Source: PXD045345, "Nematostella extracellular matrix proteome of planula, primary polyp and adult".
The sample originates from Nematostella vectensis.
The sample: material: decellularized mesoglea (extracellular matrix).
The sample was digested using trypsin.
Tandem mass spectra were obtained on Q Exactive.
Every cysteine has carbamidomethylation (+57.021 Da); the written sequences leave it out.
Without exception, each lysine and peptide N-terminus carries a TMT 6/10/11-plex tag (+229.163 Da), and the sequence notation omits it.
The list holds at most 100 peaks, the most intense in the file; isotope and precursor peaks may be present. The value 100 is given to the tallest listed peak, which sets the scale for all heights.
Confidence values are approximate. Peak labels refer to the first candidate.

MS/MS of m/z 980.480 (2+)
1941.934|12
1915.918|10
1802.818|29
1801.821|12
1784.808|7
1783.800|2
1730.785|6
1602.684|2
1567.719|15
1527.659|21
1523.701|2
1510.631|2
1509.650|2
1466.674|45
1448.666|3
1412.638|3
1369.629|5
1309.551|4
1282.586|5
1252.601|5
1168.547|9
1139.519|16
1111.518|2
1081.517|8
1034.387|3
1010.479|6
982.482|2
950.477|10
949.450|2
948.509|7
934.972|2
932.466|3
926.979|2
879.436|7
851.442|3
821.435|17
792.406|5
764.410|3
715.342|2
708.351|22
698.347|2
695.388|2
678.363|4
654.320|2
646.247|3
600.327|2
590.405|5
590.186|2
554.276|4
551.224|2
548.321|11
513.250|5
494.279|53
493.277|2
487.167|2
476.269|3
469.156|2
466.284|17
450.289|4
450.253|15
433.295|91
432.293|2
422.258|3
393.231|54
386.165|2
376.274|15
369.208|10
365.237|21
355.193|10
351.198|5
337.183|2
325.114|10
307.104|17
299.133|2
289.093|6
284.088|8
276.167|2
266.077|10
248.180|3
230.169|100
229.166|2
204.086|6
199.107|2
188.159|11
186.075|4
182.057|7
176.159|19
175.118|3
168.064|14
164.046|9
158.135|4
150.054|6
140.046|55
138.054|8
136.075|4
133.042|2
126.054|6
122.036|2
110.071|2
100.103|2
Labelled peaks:
| m/z | ion |
|---|---|
| 133.042 | imm. C(cam) |
| 136.075 | imm. Y |
| 199.107 | internal TP |
| 230.169 | tag ion |
| 299.133 | internal PSN |
| 365.237 | a_1 |
| 376.274 | y_1 |
| 386.165 | internal PSNS |
| 393.231 | b_1 |
| 433.295 | y_2 |
| 466.284 | a_2 |
| 476.269 | b_2-H2O |
| 494.279 | b_2 |
| 548.321 | y_3 |
| 646.247 | internal PSNSME |
| 678.363 | b_4 |
| 708.351 | y_4 |
| 764.410 | a_5 |
| 792.406 | b_5 |
| 821.435 | y_5 |
| 851.442 | a_6 |
| 879.436 | b_6 |
| 932.466 | y_6-H2O |
| 950.477 | y_6 |
| 982.482 | a_7 |
| 1010.479 | b_7 |
| 1081.517 | y_7 |
| 1111.518 | a_8 |
| 1139.519 | b_8 |
| 1168.547 | y_8 |
| 1252.601 | b_9 |
| 1282.586 | y_9 |
| 1369.629 | y_10 |
| 1412.638 | b_10 |
| 1448.666 | y_11-H2O |
| 1466.674 | y_11 |
| 1509.650 | b_11-H2O |
| 1510.631 | b_11-NH3 |
| 1527.659 | b_11 |
| 1567.719 | y_12 |
Match: YTPSNSMELCDGK
Estimated probability: 99%
Lower-ranked matches: none found
Measured neutral mass: 1958.945 Da